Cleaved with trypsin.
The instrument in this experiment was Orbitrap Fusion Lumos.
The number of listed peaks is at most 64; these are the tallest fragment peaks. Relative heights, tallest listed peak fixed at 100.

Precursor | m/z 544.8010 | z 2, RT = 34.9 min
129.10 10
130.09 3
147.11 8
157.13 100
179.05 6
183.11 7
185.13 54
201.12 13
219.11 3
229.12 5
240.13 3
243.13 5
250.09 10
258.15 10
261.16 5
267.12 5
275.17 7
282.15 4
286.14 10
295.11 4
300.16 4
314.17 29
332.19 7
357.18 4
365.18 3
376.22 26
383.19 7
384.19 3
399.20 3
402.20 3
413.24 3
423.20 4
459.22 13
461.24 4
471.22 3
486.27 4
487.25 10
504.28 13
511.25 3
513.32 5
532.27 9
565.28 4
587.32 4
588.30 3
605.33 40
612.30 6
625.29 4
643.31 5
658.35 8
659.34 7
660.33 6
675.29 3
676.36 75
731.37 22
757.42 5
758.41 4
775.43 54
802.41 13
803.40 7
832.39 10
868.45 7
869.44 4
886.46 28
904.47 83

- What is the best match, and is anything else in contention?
  AIEVATQTQK (0.99)

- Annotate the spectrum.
  m/z 157.13: a2
m/z 904.47: y8
m/z 676.36: y6
m/z 185.13: b2
m/z 775.43: y7
m/z 605.33: y5
m/z 314.17: b3
m/z 886.46: y8-H2O
m/z 376.22: y3
m/z 201.12: int EV-CO
m/z 459.22: int TQTQ
m/z 504.28: y4
m/z 258.15: y2-NH3
m/z 129.10: y1-H2O
m/z 487.25: y4-NH3
m/z 658.35: y6-H2O
m/z 147.11: y1
m/z 659.34: y6-NH3
m/z 275.17: y2
m/z 243.13: int IE
m/z 757.42: y7-H2O
m/z 229.12: int EV
m/z 486.27: y4-H2O
m/z 587.32: y5-H2O
m/z 300.16: int EVA
m/z 758.41: y7-NH3
m/z 282.15: int EVA-H2O
m/z 413.24: b4
m/z 588.30: y5-NH3
m/z 402.20: int ATQT
m/z 130.09: y1-NH3
Probably mixed in: GDIAAQAEANK [z=2] - y2 261.16, b3 286.14, y3 332.19, b4 357.18, y4 461.24, y5 532.27, y6 660.33, y7 731.37, y8 802.41